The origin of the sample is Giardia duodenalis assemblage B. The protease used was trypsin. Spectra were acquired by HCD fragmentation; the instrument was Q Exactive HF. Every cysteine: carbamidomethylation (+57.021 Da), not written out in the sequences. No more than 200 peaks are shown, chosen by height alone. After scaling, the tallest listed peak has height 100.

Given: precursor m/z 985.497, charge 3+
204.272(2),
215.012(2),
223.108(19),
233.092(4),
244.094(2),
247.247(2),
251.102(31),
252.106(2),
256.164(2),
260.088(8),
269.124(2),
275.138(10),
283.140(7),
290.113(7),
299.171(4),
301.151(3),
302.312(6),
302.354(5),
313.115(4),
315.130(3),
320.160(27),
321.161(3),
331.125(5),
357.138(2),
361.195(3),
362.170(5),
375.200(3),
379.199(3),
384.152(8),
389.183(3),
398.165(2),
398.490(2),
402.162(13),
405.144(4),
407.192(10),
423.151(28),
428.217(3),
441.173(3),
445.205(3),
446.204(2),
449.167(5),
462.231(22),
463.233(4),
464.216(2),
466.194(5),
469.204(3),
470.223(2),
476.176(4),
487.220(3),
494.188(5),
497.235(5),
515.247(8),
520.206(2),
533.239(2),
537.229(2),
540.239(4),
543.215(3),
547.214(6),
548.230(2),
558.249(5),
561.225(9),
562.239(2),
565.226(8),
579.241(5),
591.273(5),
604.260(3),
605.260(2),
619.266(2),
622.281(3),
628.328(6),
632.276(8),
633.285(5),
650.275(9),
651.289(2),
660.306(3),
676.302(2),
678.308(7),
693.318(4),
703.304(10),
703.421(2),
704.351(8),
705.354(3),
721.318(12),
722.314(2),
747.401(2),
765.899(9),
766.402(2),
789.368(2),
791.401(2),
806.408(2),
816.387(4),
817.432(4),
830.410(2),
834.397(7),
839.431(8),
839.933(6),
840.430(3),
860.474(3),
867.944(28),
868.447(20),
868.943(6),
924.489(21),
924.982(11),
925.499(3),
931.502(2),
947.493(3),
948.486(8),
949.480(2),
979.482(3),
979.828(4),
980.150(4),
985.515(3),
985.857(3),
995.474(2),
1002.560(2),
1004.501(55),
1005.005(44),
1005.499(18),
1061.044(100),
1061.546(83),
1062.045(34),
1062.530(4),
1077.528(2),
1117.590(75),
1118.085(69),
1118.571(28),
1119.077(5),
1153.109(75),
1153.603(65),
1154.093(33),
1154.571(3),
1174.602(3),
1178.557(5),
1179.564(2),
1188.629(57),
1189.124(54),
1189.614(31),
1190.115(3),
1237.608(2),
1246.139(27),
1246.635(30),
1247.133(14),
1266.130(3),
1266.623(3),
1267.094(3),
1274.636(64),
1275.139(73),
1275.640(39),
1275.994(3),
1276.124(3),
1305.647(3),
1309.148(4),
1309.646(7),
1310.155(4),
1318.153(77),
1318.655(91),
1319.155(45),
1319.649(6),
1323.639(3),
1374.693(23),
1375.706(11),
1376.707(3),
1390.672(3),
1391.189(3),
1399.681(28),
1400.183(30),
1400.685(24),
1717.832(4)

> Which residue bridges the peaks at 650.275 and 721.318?
Observed difference: 71.043. Matching residue: alanine (A). Residue mass: 71.037.

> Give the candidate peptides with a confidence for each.
GVYSGDAAILCIGFRPVTEMILESAER
Estimated confidence: 0.99

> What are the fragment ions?
- 223.11: y4-NH3(2+)
- 233.09: internal YS-H2O
- 244.09: internal GDA
- 251.10: internal YS
- 252.11: internal YS+i
- 256.16: internal AAI
- 260.09: internal SGD
- 315.13: internal GDAA
- 320.16: b3
- 321.16: b3+i
- 331.13: internal SGDA
- 361.20: internal GFR
- 375.20: y3
- 379.20: a4
- 389.18: b4-H2O
- 407.19: b4
- 423.15: internal YSGD
- 445.21: y4-NH3
- 462.23: y4
- 463.23: y4+i
- 464.22: b5
- 561.23: b6-H2O
- 579.24: b6
- 591.27: y5
- 622.28: a7
- 632.28: b7-H2O
- 633.29: b7-H2O+i
- 650.28: b7
- 693.32: a8
- 703.30: b8-H2O
- 704.35: y6
- 705.35: y6+i
- 721.32: b8
- 765.90: y13(2+)
- 766.40: y13(2+)+i
- 806.41: a9
- 816.39: b9-H2O
- 817.43: y7
- 830.41: b16-H2O(2+)
- 834.40: b9
- 839.43: b16(2+)
- 839.93: b16(2+)+i
- 840.43: b16(2+)+2i
- 867.94: y15(2+)
- 868.45: y15(2+)+i
- 868.94: y15(2+)+2i
- 924.49: y16(2+)
- 924.98: y16(2+)+i
- 947.49: b10
- 948.49: y8
- 979.48: p-H2O(3+)
- 979.83: p-NH3(3+)
- 995.47: b19-NH3(2+)
- 1004.50: y17(2+)
- 1005.01: y17(2+)+i
- 1005.50: y17(2+)+2i
- 1061.04: y18(2+)
- 1061.55: y18(2+)+i
- 1062.05: y18(2+)+2i
- 1077.53: y9
- 1117.59: y19(2+)
- 1118.09: y19(2+)+i
- 1153.11: y20(2+)
- 1153.60: y20(2+)+i
- 1178.56: y10
- 1179.56: y10+i
- 1188.63: y21(2+)
- 1189.12: y21(2+)+i
- 1237.61: y22-NH3(2+)
- 1246.14: y22(2+)
- 1246.64: y22(2+)+i
- 1247.13: y22(2+)+2i
- 1266.13: y23-NH3(2+)
- 1266.62: y23-NH3(2+)+i
- 1274.64: y23(2+)
- 1275.14: y23(2+)+i
- 1275.64: y23(2+)+2i
- 1309.15: y24-H2O(2+)
- 1309.65: y24-H2O(2+)+i
- 1310.16: y24-H2O(2+)+2i
- 1318.15: y24(2+)
- 1318.66: y24(2+)+i
- 1319.16: y24(2+)+2i
- 1319.65: y24(2+)+3i
- 1374.69: y12
- 1375.71: y12+i
- 1376.71: y12+2i
- 1390.67: b26(2+)
- 1399.68: y25(2+)
- 1400.18: y25(2+)+i
- 1400.69: y25(2+)+2i
- 1717.83: y15-NH3

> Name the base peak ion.
The annotation at m/z 1061.044 is y18(2+), which stands for the last 18 residues (LCIGFRPVTEMILESAER), charge 2+.

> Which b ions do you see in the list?
b3, b4, b5, b6, b7, b8, b9, b10, b16 and b26.

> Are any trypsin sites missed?
None were missed.